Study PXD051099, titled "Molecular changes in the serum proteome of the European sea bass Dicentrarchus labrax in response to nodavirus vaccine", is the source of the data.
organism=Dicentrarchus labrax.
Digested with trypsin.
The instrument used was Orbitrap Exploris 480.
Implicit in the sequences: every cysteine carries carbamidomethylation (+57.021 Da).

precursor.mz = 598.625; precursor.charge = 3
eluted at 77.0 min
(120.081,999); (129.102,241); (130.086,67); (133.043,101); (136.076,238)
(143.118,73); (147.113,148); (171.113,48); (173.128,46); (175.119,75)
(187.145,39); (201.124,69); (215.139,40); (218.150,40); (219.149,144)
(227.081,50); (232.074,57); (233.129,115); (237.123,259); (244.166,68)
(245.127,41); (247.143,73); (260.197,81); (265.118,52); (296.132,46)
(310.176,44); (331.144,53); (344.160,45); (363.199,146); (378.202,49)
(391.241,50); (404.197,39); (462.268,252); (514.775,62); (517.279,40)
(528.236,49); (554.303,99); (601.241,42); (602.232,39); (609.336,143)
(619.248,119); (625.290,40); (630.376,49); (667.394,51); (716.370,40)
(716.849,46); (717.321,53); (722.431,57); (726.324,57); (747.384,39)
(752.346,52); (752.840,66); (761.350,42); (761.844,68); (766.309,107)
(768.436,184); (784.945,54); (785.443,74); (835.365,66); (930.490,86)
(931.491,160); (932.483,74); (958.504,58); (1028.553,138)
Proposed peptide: DKNTCFPYTIYMLK
Confidence: very high
Formula: C82H124N18O23S2
Explained intensity: 55%
Bond coverage: 9 of 13
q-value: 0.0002
Measured neutral mass: 1792.853 Da
Residues whose order the peaks leave open: D1-C5
Matched peaks: immonium F 120.081; int. YT-CO 237.123; y1-H2O 129.102; immonium Y 136.076; y6 768.436; y7 931.491; y1 147.113; y8 1028.553; b5 619.248; b6 766.309; immonium C(cam) 133.043; y4 554.303; y2 260.197; y1-NH3 130.086; y8^2+ 514.775; int. YT 265.118; y5 667.394; y3 391.241; int. YTI 378.202; b5-H2O 601.241; int. FP 245.127; int. TI 215.139; int. TI-CO 187.145; b5-NH3 602.232